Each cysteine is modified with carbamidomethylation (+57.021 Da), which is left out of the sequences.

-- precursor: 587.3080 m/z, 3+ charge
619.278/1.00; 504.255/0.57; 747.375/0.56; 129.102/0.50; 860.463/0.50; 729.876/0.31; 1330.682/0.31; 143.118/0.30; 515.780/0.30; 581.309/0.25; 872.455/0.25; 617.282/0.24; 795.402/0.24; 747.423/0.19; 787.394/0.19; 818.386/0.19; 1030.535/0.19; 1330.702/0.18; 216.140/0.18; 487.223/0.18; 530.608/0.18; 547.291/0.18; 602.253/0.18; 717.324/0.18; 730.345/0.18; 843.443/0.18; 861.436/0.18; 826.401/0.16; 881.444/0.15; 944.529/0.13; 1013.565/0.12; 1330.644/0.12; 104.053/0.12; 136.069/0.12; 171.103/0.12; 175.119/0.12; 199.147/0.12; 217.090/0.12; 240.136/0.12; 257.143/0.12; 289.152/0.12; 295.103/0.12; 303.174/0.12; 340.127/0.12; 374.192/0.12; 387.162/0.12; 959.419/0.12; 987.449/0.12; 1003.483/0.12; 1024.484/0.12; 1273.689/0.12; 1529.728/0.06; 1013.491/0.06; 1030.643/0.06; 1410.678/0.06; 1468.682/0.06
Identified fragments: {"y1 +R": 175.12, "y2 +Q": 303.17, "y4 +NS": 504.26, "y5 +D": 619.28, "y6 +K": 747.38, "y6++": 374.19, "y7 +L": 860.46, "y9++ +GI": 515.78, "y12 +GNE": 1330.68, "y13++ +K": 729.88, "y14++ +M": 795.40, "y14+++": 530.61, "b7": 730.35, "y4-NH3": 487.22, "y5-NH3": 602.25, "y7-NH3": 843.44, "a2": 143.12, "precursor-H2O+++": 581.31, "immonium M": 104.05}
Best hit: GIMKGNEGILKDNSQR
Conf.: confident, 99%
Runners-up: none in contention
Molecular formula: C72H126N24O25S
Monoisotopic mass: 1758.9047 Da
Precursor error: -1.4 ppm
Intensity explained: 51%
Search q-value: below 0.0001
Observed mass: 1758.902 Da
Order taken from the database: G1-I2, G5-E7, G8-I9, N13-S14

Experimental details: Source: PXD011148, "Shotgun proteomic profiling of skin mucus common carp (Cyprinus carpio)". Species of origin: Cyprinus carpio. Mucus solubilized in urea/thiourea/CHAPS lysis buffer, sonicated; 1D SDS-PAGE, silver staining, in-gel trypsin digestion; nano-LC on a 25 cm PepMap C18 column, TripleTOF 5600+ with IDA library runs and SWATH quantification. Sample conditions: material: skin mucus; treatment: Ichthyophthirius multifiliis exposure by cohabitation; time: 9 days post-exposure; group: exposed 9 days. The digest was prepared with trypsin. Instrument used: TripleTOF 5600.